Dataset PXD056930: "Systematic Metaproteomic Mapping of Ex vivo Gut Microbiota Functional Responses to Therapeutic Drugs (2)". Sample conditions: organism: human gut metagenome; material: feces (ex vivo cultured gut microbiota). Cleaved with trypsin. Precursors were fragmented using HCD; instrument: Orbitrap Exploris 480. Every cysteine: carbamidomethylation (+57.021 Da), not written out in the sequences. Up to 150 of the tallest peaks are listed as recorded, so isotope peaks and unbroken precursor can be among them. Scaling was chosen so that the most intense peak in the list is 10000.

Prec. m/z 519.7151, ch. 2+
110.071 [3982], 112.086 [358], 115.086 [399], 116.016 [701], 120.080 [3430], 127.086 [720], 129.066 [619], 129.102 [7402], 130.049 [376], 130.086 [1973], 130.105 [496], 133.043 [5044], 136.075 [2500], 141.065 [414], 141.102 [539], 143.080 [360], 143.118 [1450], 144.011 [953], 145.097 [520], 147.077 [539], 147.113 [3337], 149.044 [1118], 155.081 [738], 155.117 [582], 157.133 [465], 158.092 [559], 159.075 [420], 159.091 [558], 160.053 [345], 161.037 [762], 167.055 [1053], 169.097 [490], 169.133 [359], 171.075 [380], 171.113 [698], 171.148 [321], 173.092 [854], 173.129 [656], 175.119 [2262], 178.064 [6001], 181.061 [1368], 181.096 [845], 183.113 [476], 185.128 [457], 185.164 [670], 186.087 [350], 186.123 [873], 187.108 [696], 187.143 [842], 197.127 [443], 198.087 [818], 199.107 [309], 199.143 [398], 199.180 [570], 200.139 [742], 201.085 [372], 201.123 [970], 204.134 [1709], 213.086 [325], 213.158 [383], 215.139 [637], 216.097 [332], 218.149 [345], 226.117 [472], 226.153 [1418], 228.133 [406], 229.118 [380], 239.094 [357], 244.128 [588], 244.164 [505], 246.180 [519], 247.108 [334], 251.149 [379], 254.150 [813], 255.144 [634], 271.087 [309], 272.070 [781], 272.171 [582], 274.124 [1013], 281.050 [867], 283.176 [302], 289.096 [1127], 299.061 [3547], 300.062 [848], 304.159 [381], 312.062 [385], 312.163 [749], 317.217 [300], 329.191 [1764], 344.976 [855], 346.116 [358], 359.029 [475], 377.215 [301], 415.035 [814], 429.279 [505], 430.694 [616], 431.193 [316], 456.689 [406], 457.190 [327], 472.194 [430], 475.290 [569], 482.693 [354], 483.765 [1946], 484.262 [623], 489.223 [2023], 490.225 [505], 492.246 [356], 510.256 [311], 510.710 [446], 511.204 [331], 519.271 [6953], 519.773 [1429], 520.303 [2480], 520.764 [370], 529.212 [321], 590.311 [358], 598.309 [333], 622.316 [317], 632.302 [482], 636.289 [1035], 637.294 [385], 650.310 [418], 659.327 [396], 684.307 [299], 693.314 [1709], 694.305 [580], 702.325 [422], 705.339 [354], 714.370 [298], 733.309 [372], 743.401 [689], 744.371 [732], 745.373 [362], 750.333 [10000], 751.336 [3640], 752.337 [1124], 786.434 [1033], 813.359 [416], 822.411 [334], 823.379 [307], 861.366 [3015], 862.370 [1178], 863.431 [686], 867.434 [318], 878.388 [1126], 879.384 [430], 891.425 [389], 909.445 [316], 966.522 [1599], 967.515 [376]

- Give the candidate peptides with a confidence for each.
  * CQGGFCGPR | secure, 99%

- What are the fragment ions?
  112.086 (immonium R-NH3), 120.080 (immonium F), 133.043 (a1), 158.092 (y1-NH3), 175.119 (y1), 255.144 (y2-NH3), 271.087 (b2-H2O), 272.070 (b2-NH3), 272.171 (y2), 289.096 (b2), 312.163 (y3-NH3), 329.191 (y3), 346.116 (b3), 472.194 (y4-NH3), 489.223 (y4), 490.225 (y4 isotope), 510.710 (prec-H2O^2+), 511.204 (prec-NH3^2+), 636.289 (y5), 637.294 (y5 isotope), 693.314 (y6), 733.309 (y7-NH3), 750.333 (y7), 751.336 (y7 isotope), 752.337 (y7 2nd isotope), 861.366 (y8-NH3), 862.370 (y8-NH3 isotope), 878.388 (y8), 879.384 (y8 isotope)

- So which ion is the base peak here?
  Ion: y7. m/z: 750.333. Corresponds to the last 7 residues (GGFCGPR), charge 1+.

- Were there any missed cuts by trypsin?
  It has none.

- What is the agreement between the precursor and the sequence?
  Calculated m/z: 519.7158; error: -1.4 ppm.

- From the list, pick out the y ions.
  y1, y2, y3, y4, y5, y6, y7 and y8.